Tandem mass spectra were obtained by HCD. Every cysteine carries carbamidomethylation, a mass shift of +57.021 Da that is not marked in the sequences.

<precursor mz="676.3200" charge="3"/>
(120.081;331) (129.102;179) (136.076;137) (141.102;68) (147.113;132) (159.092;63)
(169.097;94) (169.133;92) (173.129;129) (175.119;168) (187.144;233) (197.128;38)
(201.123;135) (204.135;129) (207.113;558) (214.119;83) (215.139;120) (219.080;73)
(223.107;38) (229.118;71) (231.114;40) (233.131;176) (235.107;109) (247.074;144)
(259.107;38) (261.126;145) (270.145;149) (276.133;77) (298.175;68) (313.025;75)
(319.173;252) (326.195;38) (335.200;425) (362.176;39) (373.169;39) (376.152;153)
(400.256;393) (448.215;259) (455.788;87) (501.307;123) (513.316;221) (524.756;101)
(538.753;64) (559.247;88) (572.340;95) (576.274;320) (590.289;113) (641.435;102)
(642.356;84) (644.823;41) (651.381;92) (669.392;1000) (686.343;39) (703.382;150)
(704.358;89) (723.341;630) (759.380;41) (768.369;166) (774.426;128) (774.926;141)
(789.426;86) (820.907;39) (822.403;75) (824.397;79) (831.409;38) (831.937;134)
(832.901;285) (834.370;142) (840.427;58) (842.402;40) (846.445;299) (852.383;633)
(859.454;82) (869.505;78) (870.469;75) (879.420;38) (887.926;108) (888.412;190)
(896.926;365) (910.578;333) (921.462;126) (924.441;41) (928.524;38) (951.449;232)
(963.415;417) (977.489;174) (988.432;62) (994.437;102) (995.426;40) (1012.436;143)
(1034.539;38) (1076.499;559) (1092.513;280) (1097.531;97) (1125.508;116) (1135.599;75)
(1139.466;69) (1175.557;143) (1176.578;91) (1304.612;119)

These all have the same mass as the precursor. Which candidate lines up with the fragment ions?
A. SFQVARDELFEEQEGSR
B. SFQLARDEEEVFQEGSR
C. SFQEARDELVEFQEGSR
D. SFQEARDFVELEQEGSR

The answer is C, SFQEARDELVEFQEGSR. b and y ions matched to peaks: 8 for A, 15 for B, 18 for C and 9 for D.

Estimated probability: 0.99
Peak assignments: immonium F (120.081), y1 (175.119), int VE-28 (201.123), a2 (207.113), int VE (229.118), b2 (235.107), int FQ (276.133), y3 (319.173), y6^2+ (362.176), y4 (448.215), b9^2+ (538.753), y5-17 (559.247), y5 (576.274), y6 (723.341), y13^2+ (768.369), y14^2+ (832.901), b7 (834.370), y7 (852.383), y15-18^2+ (887.926), y15-17^2+ (888.412), y15^2+ (896.926), y8 (951.449), b8 (963.415), b9 (1076.499), b10 (1175.557), b11 (1304.612)